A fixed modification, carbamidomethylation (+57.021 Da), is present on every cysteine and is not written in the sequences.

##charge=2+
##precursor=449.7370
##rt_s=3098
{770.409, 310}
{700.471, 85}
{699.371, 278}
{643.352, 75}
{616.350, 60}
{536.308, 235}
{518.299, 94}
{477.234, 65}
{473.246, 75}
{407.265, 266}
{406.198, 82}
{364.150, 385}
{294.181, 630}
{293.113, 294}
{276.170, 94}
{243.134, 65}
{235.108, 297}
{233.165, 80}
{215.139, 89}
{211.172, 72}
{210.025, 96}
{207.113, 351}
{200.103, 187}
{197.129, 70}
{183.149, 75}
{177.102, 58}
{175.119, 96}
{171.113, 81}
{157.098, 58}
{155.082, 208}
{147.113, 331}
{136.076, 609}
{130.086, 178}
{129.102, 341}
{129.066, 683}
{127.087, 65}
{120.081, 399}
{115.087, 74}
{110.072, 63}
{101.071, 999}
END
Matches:
#1 GAAYEIFK (prob. 99%)
Formula: C43H63N9O12
Precursor error: -0.2 ppm
Explained intensity: 84%
Bonds covered: 6 of 7
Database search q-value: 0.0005
Species: Homo sapiens
Order not fixed by the main ion series: G1-A2
Annotation: y1 = 147.113 | y2 = 294.181 | y3 = 407.265 | y4 = 536.308 | y5 = 699.371 | y6 = 770.409 | b2 = 129.066 | b3 = 200.103 | y1-H2O = 129.102 | y1-NH3 = 130.086 | y2-H2O = 276.170 | y4-H2O = 518.299 | a2 = 101.071 | int AY-CO = 207.113 | int EI-CO = 215.139 | int AY = 235.108 | int EI = 243.134 | int YE = 293.113 | int AYE = 364.150 | int YEI = 406.198 | int AYEI = 477.234 | Imm-F = 120.081 | Imm-Y = 136.076

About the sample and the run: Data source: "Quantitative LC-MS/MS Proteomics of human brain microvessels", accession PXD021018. Sample: Homo sapiens. Experimental condition: material: brain microvessels; extract: tryptic peptides (FASP). Enzymatic digestion was performed using trypsin. Mass spectrometer: Q Exactive HF. Fragmentation method: HCD.